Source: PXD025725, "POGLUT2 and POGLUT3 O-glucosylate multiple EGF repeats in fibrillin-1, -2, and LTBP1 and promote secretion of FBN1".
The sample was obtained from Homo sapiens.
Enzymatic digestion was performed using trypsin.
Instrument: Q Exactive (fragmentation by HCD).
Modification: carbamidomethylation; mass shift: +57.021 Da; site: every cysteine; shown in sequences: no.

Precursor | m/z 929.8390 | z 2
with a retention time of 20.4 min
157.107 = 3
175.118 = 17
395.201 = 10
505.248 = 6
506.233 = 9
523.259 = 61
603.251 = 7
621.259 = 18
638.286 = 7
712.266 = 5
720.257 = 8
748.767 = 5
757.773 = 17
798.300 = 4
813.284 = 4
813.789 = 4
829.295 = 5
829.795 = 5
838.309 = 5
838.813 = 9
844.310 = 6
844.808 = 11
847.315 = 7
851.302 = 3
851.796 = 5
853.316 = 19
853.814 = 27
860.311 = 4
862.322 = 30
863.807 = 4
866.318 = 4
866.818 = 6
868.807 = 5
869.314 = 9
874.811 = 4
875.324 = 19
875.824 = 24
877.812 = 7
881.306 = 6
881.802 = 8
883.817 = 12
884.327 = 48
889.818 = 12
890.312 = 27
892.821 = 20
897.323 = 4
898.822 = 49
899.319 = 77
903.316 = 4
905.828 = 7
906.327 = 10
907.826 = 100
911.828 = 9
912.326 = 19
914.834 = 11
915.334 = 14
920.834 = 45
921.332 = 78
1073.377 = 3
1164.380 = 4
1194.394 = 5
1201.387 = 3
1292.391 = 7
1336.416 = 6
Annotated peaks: -
Best candidate: unassigned